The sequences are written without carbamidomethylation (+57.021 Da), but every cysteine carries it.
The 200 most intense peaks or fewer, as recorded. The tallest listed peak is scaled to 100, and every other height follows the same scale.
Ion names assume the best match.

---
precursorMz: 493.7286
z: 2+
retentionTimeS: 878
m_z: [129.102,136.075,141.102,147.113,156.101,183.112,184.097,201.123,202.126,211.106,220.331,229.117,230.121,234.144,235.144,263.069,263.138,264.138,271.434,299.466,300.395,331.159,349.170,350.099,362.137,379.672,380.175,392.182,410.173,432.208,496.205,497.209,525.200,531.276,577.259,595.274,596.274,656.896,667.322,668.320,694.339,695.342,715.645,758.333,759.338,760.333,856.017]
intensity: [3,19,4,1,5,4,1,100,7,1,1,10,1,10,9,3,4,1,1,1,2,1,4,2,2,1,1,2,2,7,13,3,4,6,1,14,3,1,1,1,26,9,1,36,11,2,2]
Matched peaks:
m/z 147.113: y1
m/z 234.144: y2
m/z 349.170: y3
m/z 496.205: y4
m/z 595.274: y5
m/z 758.333: y6
m/z 379.672: y6^2+
m/z 229.117: b2
m/z 392.182: b3
m/z 129.102: y1-H2O
m/z 331.159: y3-H2O
m/z 432.208: y4-CH4SO
m/z 531.276: y5-CH4SO
m/z 577.259: y5-H2O
m/z 694.339: y6-CH4SO
m/z 211.106: b2-H2O
m/z 201.123: a2
m/z 235.144: YV-CO internal
m/z 263.069: M[Oxidation]D internal
m/z 263.138: YV internal
m/z 350.099: M[Oxidation]DS internal
m/z 362.137: VM[Oxidation]D internal
m/z 410.173: YVM[Oxidation] internal
m/z 525.200: YVM[Oxidation]D internal
m/z 136.075: Imm-Y
m/z 202.126: a2 iso1
m/z 230.121: b2 iso1
m/z 380.175: y6^2+ iso1
m/z 497.209: y4 iso1
m/z 596.274: y5 iso1
m/z 695.342: y6-CH4SO iso1
m/z 759.338: y6 iso1
ID: DIYVM[Oxidation]DSK, probability 99%
PTMs: oxidation on M5 | Elemental formula: C42H67N9O16S | Bonds covered: 6 of 7 | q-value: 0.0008 | Precursor neutral mass: 985.443 Da | Order not shown by the fragments: D1-I2

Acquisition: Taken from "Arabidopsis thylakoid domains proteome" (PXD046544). organism=Arabidopsis thaliana. Sample conditions: strain: Col-0; genotype: wild type; material: thylakoid stroma lamellae fraction. Proteins were subjected to digestion with trypsin. These are HCD spectra acquired on Q Exactive.